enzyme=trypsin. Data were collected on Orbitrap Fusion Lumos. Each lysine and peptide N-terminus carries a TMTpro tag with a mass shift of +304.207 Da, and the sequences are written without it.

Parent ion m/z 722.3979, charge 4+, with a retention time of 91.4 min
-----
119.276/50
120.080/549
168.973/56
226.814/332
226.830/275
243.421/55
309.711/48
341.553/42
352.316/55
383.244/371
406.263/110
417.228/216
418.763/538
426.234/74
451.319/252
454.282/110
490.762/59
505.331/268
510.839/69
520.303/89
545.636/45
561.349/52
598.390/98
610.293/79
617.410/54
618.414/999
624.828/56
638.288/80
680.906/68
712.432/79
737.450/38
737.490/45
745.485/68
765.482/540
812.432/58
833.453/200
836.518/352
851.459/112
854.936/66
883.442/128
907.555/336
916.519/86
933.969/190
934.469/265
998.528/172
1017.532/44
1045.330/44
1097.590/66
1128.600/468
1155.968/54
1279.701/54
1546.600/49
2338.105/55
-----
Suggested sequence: TVLFAALTGSLENHPDGFNFK, almost certain, 99%
Modifications: only the fixed ones; Theoretical neutral mass: 2885.5573 Da; Precursor mass error: +1.8 ppm; Intensity explained: 55%
Matched peaks: 120.080 (imm F); 406.263 (b(1)); 451.319 (y(1)); 505.331 (b(2)); 598.390 (y(2)); 618.414 (b(3)); 712.432 (y(3)); 737.490 (a(4)); 765.482 (b(4)); 836.518 (b(5)); 854.936 (y(12)^2+); 883.442 (y(13)^2+); 907.555 (b(6)); 916.519 (y(5)); 933.969 (y(14)^2+); 934.469 (y(14)^2+ isotope); 1128.600 (y(7))